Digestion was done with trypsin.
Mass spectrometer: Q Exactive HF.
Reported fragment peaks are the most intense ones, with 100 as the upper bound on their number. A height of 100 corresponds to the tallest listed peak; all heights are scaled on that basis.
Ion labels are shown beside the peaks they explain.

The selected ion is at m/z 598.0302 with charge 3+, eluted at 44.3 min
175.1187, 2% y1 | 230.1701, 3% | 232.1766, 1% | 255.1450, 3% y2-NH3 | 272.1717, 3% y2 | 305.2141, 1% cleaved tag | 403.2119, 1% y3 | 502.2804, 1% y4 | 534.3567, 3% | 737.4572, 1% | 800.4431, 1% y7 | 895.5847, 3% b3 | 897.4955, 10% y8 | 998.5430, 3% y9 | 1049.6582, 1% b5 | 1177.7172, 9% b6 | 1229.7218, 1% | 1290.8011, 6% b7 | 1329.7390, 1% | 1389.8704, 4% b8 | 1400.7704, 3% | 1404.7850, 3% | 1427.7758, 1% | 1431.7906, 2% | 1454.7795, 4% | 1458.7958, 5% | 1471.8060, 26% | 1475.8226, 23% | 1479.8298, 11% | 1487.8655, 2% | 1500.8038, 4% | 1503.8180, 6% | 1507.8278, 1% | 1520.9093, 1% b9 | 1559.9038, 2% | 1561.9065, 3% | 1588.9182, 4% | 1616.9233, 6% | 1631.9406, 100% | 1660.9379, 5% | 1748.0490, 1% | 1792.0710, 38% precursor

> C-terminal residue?
Arginine, i.e. R.

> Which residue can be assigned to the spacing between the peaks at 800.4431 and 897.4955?
Gap of 97.0524 observed, consistent with residue mass 97.0528 for proline (P).

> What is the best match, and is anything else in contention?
{"[TMTpro]-GK[TMTpro]TPGQIVMPR": 0.99}

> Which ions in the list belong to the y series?
y1, y2, y3, y4, y7, y8 and y9.